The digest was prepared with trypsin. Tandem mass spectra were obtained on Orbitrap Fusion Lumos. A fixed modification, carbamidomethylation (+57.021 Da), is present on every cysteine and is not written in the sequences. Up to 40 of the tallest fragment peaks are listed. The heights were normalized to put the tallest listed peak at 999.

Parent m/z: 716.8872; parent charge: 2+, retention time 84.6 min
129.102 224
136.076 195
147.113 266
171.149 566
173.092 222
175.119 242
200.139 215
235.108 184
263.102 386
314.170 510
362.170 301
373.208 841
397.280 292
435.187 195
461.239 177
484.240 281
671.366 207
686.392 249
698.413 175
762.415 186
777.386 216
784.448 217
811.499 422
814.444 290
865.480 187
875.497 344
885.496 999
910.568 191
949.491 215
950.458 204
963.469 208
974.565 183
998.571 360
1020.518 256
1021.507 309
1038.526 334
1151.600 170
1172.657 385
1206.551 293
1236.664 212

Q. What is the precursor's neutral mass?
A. 1431.760 Da, i.e. (m/z − 1.00728) × 2.

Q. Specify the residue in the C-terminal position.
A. Lysine, K.

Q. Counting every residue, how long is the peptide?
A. The peptide is 13 residues long.

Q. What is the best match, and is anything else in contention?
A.
1) ATFDITLAVQPEK [0.99]

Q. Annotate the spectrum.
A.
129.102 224 y1-H2O
136.076 195 unassigned
147.113 266 y1
171.149 566 unassigned
173.092 222 b2
175.119 242 unassigned
200.139 215 unassigned
235.108 184 unassigned
263.102 386 unassigned
314.170 510 unassigned
362.170 301 unassigned
373.208 841 y3
397.280 292 unassigned
435.187 195 b4
461.239 177 unassigned
484.240 281 y4-NH3
671.366 207 y6
686.392 249 unassigned
698.413 175 unassigned
762.415 186 b7
777.386 216 unassigned
784.448 217 y7
811.499 422 unassigned
814.444 290 unassigned
865.480 187 unassigned
875.497 344 unassigned
885.496 999 y8
910.568 191 unassigned
949.491 215 unassigned
950.458 204 unassigned
963.469 208 unassigned
974.565 183 unassigned
998.571 360 y9
1020.518 256 unassigned
1021.507 309 unassigned
1038.526 334 unassigned
1151.600 170 unassigned
1172.657 385 unassigned
1206.551 293 unassigned
1236.664 212 unassigned

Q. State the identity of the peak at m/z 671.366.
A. m/z 671.366 represents y6, namely the last 6 residues (AVQPEK), charge 1+.

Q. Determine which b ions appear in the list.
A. b2, b4 and b7.